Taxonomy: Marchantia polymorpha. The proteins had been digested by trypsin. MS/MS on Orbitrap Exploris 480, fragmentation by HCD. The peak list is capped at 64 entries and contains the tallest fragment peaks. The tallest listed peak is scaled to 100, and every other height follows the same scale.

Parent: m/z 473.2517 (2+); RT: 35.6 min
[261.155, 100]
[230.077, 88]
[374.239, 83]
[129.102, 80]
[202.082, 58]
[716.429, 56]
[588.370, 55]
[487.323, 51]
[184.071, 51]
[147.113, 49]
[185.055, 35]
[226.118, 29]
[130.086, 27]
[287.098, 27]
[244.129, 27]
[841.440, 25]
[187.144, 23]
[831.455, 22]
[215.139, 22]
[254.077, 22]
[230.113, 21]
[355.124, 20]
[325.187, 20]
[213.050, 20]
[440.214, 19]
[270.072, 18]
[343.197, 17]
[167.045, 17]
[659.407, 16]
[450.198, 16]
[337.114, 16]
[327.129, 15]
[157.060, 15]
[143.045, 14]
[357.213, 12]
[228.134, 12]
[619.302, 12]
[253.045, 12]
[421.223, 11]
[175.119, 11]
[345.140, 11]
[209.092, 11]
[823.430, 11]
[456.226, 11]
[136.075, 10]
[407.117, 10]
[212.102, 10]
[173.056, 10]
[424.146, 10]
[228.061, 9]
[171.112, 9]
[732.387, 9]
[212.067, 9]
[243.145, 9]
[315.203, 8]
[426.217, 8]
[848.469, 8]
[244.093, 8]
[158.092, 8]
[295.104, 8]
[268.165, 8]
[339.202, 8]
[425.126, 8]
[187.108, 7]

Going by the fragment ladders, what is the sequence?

In neutral form, the 2+ precursor at m/z 473.2517 has a mass of 944.489 Da.

Take water plus a proton (19.018) as the start and read the y series from the C-terminus:
y1 147.113: +128.095 = K
y2 261.155: +114.042 = N
y3 374.239: +113.084 = L/I
y4 487.323: +113.084 = L/I
y5 588.370: +101.047 = T
y6 659.407: +71.037 = A
y7 716.429: +57.022 = G
y8 831.455: +115.026 = D
End of the y ladder to MH+: 114.04 = N

Start at 1.007 (a proton) and follow the b series from the N-terminus:
b2 230.077: +229.070 = possibly D + N (order not shown)
b3 287.098: +57.021 = G

The match is the peptide NDGATILNK. Its calculated mass is 944.493 Da. These steps cannot tell L from I.

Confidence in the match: 0.99
Assignments:
ion	m/z
y1-18	129.102
y1-17	130.086
y1	147.113
int. DG	173.056
int. TI-28	187.144
a2	202.082
b2-18	212.067
int. GAT-18	212.102
b2-17	213.050
int. TI	215.139
int. LN	228.134
b2	230.077
int. GAT	230.113
y2-18	243.145
int. DGA	244.093
y2-17	244.129
y2	261.155
b3-17	270.072
b3	287.098
int. GATI	343.197
int. DGAT	345.140
y3-17	357.213
y3	374.239
y4	487.323
y5	588.370
y6	659.407
y7	716.429
y8	831.455